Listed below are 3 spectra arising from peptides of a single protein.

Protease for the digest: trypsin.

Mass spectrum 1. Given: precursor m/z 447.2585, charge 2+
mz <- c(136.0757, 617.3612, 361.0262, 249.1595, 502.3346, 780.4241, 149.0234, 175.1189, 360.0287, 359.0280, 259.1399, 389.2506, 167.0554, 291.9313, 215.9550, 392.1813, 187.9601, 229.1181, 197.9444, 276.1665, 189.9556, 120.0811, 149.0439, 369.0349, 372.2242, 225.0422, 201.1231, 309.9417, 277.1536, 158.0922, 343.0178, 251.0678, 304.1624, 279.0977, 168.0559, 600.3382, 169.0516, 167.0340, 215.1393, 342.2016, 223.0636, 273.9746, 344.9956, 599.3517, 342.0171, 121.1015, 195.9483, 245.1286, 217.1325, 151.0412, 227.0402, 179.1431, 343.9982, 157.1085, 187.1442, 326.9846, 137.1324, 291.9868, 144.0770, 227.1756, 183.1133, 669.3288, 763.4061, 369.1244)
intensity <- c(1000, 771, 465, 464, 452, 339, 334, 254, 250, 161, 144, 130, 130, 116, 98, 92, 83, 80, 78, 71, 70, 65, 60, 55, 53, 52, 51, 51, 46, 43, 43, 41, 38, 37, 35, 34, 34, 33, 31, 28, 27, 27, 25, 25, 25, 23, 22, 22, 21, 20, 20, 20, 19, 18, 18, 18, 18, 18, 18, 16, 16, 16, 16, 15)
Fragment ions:
m/z 136.0757: immonium Y
m/z 157.1085: y1-H2O
m/z 158.0922: y1-NH3
m/z 175.1189: y1
m/z 187.1442: internal-LT-CO
m/z 201.1231: internal-DL-CO
m/z 215.1393: internal-LT
m/z 227.1756: internal-LL
m/z 229.1181: internal-DL
m/z 249.1595: a2
m/z 276.1665: y2
m/z 277.1536: b2
m/z 279.0977: internal-YD
m/z 342.2016: internal-DLL
m/z 372.2242: y3-NH3
m/z 389.2506: y3
m/z 392.1813: b3
m/z 502.3346: y4
m/z 599.3517: y5-H2O
m/z 600.3382: b5-H2O
m/z 617.3612: y5
m/z 780.4241: y6
ID: LYDLLTR
P(correct): 0.99

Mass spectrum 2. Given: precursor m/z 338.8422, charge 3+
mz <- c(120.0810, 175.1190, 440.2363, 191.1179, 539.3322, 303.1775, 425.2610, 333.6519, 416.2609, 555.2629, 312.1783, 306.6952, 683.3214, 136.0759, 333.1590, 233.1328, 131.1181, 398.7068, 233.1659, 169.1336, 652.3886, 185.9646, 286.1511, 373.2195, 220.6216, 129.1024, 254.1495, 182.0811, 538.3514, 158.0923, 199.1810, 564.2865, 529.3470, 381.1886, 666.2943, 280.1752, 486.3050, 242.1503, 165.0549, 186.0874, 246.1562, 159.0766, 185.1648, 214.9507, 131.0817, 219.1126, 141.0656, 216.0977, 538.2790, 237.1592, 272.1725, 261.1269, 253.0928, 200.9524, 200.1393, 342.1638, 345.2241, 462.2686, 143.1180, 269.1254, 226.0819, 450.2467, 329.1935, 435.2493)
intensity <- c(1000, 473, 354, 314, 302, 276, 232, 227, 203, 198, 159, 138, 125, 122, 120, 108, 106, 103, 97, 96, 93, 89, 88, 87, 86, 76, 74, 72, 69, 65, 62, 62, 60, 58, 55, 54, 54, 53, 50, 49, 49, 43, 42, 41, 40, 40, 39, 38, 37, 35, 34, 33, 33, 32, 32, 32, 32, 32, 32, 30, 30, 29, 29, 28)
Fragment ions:
m/z 120.0810: immonium F
m/z 158.0923: y1-NH3
m/z 175.1190: y1
m/z 191.1179: a2
m/z 219.1126: b2
m/z 220.6216: y4++
m/z 242.1503: internal-LQ
m/z 246.1562: y2
m/z 253.0928: internal-DH
m/z 286.1511: y3-NH3
m/z 303.1775: y3
m/z 333.1590: y6-H2O++
m/z 333.6519: y6-NH3++
m/z 342.1638: y6++
m/z 398.7068: y7++
m/z 440.2363: y4
m/z 555.2629: y5
m/z 666.2943: y6-NH3
m/z 683.3214: y6
ID: AFLQDHGAR
P(correct): 0.99

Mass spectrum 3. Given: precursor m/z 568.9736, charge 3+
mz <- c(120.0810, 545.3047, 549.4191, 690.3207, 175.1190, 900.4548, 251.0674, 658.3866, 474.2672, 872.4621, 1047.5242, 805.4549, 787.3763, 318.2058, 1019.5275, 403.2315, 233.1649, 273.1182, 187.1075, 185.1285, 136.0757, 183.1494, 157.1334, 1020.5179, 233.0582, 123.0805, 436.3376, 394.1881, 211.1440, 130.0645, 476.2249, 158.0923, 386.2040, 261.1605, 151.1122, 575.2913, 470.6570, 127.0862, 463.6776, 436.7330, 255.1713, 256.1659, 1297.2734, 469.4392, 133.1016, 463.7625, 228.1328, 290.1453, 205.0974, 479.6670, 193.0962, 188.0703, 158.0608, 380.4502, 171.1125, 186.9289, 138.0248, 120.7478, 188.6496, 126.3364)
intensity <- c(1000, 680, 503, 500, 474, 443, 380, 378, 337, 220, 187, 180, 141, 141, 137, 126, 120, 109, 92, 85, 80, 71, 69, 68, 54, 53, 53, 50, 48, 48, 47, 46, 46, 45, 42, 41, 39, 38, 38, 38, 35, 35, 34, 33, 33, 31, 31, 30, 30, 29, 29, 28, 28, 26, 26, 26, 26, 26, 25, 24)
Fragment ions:
m/z 120.0810: immonium F
m/z 157.1334: internal-LA-CO
m/z 158.0923: y1-NH3
m/z 175.1190: y1
m/z 183.1494: internal-PL-CO
m/z 185.1285: internal-LA
m/z 187.1075: a2
m/z 211.1440: internal-PL
m/z 233.1649: internal-LF-CO
m/z 256.1659: internal-LAA
m/z 261.1605: internal-LF
m/z 273.1182: y2-NH3
m/z 290.1453: y2
m/z 386.2040: y3-NH3
m/z 394.1881: b7++
m/z 403.2315: y3
m/z 474.2672: y4
m/z 476.2249: internal-FRGD
m/z 545.3047: y5
m/z 575.2913: b5
m/z 658.3866: y6
m/z 690.3207: b6
m/z 787.3763: b7
m/z 805.4549: y7
m/z 872.4621: a8
m/z 900.4548: b8
m/z 1019.5275: a9
m/z 1047.5242: b9
ID: DVFRGDPLFLAALDR
P(correct): 0.99

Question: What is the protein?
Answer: Cullin-5 (PTSG_08035, F2UHT5, Salpingoeca rosetta).

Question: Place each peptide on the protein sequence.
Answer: AFLQDHGAR (331-339), LYDLLTR (403-409), DVFRGDPLFLAALDR (463-477).

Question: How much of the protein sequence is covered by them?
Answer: The covered part amounts to 31 of 850 residues (4%).